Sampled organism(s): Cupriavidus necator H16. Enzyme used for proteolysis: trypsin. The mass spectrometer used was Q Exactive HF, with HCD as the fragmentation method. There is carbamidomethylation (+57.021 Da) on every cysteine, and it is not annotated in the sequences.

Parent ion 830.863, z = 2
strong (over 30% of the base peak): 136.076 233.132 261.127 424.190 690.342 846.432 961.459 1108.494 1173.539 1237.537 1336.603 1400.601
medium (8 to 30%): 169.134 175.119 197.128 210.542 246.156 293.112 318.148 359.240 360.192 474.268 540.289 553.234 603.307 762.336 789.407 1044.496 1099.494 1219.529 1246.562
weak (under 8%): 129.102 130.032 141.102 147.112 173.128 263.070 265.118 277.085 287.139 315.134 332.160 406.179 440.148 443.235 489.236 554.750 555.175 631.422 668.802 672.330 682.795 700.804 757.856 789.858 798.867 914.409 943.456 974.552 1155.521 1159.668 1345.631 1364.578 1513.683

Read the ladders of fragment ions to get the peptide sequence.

Precursor record: m/z 830.863 | charge 2+ | neutral mass 1659.711 Da.

Stepping through the y ions from the C-terminus, beginning from water plus a proton (19.018):
y1 175.119: +156.101 = R
y2 246.156: +71.037 = A
y3 359.240: +113.084 = L/I
y4 474.268: +115.028 = D
y5 603.307: +129.039 = E
y6 690.342: +87.035 = S
y7 789.407: +99.065 = V
y8 846.432: +57.025 = G
y9 961.459: +115.027 = D
y10 1108.494: +147.035 = M(+15.99)
y11 1237.537: +129.043 = E
y12 1400.601: +163.064 = Y
y13 1513.683: +113.082 = L/I
Step from the last y ion to MH+: 147.04 = M(+15.99)

b series, reading in from the N-terminus, initial value a proton (1.007):
b2 261.127: +260.120 = a gap consistent with L/I + M(+15.99), or P + Y
b3 424.190: +163.063 = Y
b4 553.234: +129.044 = E

Matched peptide: M(ox)LYEM(ox)DGVSEDLAR. Calculated mass: 1659.712 Da. The mass differences alone cannot distinguish L from I.

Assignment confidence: secure
Peak annotations: {"136.076": "imm Y", "175.119": "y1", "197.128": "b2-64", "233.132": "a2", "246.156": "y2", "261.127": "b2", "263.070": "int. M(ox)D", "265.118": "int. YE-28", "277.085": "int. EM(ox)", "293.112": "int. YE", "359.240": "y3", "360.192": "b3-64", "406.179": "b3-18", "424.190": "b3", "440.148": "int. YEM(ox)", "474.268": "y4", "489.236": "b4-64", "553.234": "b4", "554.750": "y10^2", "555.175": "int. YEM(ox)D", "603.307": "y5", "668.802": "y12-64^2", "672.330": "y6-18", "690.342": "y6", "700.804": "y12^2", "789.407": "y7", "798.867": "precursor-64^2", "846.432": "y8", "943.456": "y9-18", "961.459": "y9", "1044.496": "y10-64", "1108.494": "y10", "1173.539": "y11-64", "1219.529": "y11-18", "1237.537": "y11", "1336.603": "y12-64", "1400.601": "y12", "1513.683": "y13"}